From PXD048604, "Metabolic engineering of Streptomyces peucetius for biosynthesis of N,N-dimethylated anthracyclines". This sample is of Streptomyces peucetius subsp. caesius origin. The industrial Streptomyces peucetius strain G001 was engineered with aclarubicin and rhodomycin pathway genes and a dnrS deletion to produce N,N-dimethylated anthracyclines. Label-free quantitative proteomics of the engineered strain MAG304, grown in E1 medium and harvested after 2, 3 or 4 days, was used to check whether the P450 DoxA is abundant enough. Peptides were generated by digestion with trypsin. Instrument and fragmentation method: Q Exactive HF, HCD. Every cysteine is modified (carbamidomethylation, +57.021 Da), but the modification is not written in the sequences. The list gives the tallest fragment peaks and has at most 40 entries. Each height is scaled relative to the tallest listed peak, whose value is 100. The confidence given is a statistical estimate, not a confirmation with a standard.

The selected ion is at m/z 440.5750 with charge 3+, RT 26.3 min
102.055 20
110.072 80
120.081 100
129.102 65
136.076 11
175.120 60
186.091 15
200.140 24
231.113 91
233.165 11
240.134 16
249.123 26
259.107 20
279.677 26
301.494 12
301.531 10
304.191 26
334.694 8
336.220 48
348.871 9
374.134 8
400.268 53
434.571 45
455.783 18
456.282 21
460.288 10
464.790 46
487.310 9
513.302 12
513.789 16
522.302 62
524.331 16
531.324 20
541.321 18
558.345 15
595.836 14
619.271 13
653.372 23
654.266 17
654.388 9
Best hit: EFDEKIAGVRR [0.99]
Calculated mass: 1318.6993 Da
Precursor error: +2.9 ppm
Cleavages seen: 8 of 10
From protein: ATP-dependent Clp protease ATP-binding subunit (OGH68_20580, A0ABY6ICN5)
Protein's organism: Streptomyces peucetius
Measured neutral mass: 1318.703 Da
Peak annotations: y1+ at 175.120 | y4+ at 487.310 | y5+ at 558.345 | y5++ at 279.677 | y6++ at 336.220 | y7++ at 400.268 | y8++ at 464.790 | y9++ at 522.302 | y10++ at 595.836 | y5-NH3+ at 541.321 | y8-H2O++ at 455.783 | y9-H2O++ at 513.302 | y9-NH3++ at 513.789 | b2-H2O+ at 259.107 | b3-H2O+ at 374.134 | a1+ at 102.055 | a2+ at 249.123 | prec-H2O+++ at 434.571 | Imm-F at 120.081